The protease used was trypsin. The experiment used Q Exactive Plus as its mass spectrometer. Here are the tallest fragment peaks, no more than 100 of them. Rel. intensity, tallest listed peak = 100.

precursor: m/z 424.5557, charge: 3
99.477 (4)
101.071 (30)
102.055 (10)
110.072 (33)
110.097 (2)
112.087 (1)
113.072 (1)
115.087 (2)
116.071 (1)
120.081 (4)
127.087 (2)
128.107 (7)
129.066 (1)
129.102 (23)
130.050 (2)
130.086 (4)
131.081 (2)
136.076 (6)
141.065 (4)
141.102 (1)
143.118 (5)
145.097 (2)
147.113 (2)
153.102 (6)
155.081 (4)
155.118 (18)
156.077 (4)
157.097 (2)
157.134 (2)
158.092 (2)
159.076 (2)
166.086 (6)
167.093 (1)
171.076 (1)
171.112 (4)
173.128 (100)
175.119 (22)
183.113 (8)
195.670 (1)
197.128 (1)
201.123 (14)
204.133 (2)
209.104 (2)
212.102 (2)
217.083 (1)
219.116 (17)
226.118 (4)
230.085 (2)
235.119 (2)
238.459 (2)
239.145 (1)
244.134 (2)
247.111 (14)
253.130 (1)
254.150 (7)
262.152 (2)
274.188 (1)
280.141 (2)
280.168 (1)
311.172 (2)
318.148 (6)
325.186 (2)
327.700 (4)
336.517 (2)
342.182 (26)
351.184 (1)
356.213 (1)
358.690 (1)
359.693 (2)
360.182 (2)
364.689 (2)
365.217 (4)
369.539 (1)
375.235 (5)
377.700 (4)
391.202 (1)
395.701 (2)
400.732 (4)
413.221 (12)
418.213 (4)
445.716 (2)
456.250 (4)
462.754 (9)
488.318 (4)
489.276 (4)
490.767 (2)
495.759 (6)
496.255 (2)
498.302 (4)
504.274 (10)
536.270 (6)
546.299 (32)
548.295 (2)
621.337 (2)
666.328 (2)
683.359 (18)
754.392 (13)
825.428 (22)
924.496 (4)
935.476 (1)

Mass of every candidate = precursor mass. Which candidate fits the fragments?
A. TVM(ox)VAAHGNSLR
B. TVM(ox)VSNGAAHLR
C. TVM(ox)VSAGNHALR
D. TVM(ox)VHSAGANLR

A
b and y ions with a match: 14 for A, 7 for B, 7 for C and 7 for D.

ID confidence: confident
Peak annotations: 110.072 = imm. H, 112.087 = imm. R-NH3, 143.118 = int VA-CO, 158.092 = y1-NH3+, 171.112 = int VA, 173.128 = a2+, 175.119 = y1+, 183.113 = b2-H2O+, 201.123 = b2+, 209.104 = int AH, 219.116 = int VM(ox)-CO, 247.111 = int VM(ox), 280.141 = int AAH, 318.148 = int M(ox)VA, 342.182 = y6++, 375.235 = y3+, 377.700 = y7++, 413.221 = y8++, 462.754 = y9++, 489.276 = y4+, 504.274 = y10-CH4SO++, 536.270 = y10++, 546.299 = y5+, 666.328 = y6-NH3+, 683.359 = y6+, 754.392 = y7+, 825.428 = y8+, 924.496 = y9+